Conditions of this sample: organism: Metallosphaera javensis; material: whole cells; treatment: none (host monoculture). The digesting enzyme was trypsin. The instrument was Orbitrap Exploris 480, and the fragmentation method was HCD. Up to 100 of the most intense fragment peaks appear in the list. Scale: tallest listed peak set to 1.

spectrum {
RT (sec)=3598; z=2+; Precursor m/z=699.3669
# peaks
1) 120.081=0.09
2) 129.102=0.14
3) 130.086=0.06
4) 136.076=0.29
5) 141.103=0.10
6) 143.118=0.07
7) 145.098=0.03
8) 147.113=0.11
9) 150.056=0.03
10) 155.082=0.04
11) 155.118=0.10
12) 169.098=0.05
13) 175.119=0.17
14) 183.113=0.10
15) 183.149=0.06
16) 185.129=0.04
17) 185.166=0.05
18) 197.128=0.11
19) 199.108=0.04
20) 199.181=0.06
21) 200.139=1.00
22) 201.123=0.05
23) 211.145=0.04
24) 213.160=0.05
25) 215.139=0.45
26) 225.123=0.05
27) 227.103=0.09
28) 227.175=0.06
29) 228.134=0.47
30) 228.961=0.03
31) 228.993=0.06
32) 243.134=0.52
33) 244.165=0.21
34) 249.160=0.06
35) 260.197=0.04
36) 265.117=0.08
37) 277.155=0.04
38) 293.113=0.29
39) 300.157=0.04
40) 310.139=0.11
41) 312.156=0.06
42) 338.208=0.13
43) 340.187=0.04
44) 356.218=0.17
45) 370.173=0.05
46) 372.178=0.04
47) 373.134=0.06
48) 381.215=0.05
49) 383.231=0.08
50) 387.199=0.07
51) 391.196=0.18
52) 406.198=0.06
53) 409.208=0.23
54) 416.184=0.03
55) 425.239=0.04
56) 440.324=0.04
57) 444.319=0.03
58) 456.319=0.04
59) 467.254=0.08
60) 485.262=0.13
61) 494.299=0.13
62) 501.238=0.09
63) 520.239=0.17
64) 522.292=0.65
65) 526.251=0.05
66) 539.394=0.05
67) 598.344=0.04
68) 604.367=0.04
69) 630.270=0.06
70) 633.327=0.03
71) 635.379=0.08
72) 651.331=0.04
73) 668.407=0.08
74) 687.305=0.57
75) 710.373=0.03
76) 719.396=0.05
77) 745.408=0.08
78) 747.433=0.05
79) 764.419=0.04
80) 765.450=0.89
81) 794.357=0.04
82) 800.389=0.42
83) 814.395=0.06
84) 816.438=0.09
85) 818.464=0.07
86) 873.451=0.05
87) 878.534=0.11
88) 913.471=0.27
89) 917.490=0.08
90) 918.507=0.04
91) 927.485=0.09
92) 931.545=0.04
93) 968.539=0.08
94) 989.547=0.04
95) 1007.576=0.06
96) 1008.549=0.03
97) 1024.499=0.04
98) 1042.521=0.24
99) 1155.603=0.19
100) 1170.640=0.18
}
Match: EILELLGENPDR
ID confidence: firm, 99%
Runners-up: nothing close
Modified residues: none
Formula: C60H100N16O22
Intensity explained: 30%
Cleavages seen: 8 of 11
Measured neutral mass: 1396.719 Da
Order taken from the database: E1-I2, G7-E8, P10-D11
Peak identities:
175.119 y1
215.139 a2
225.123 b2-H2O
243.134 b2
300.157 int. LGE
338.208 b3-H2O
356.218 b3
370.173 y3-NH3
387.199 y3
467.254 b4-H2O
485.262 b4
501.238 y4
598.344 b5
687.305 y6
800.389 y7
913.471 y8
1024.499 y9-H2O
1042.521 y9
1155.603 y10